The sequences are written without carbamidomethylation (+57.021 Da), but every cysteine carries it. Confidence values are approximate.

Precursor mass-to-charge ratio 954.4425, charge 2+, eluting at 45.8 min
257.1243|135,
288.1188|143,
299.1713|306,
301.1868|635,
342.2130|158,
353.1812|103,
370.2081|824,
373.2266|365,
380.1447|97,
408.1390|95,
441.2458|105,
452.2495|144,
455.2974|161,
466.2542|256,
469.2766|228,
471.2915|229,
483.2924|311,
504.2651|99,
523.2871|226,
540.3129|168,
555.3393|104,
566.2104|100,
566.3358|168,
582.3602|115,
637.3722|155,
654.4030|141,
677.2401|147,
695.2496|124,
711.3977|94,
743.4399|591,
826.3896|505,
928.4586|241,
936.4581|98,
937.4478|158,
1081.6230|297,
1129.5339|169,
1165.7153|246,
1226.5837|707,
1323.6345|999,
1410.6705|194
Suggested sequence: PTSPDSPPGGSPYTTPGHR, probability 85%
Precursor mass error: -5.5 ppm
Matched intensity: 25%
Bond coverage: 6 of 18
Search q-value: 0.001
Protein: Uncharacterized protein (g.26822, A0A1B6FZ66)
Observed mass: 1906.870 Da
Residues whose order the peaks leave open: P1-D5, G9-S11, P12-T15, P16-R19
Identified fragments:
  466.2542 y(4)+
  928.4586 y(8)+
  1129.5339 y(11)+
  1226.5837 y(12)+
  1323.6345 y(13)+
  1410.6705 y(14)+

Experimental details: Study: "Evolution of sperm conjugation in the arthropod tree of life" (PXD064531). The sample: organism: Cuerna striata; material: spermatostyles (pooled from several males); extract: SDS-PAGE gel slice, in-gel tryptic digest; fraction: gel slice 2. The proteins had been digested by trypsin. What were the spectra measured on? Orbitrap Fusion Lumos.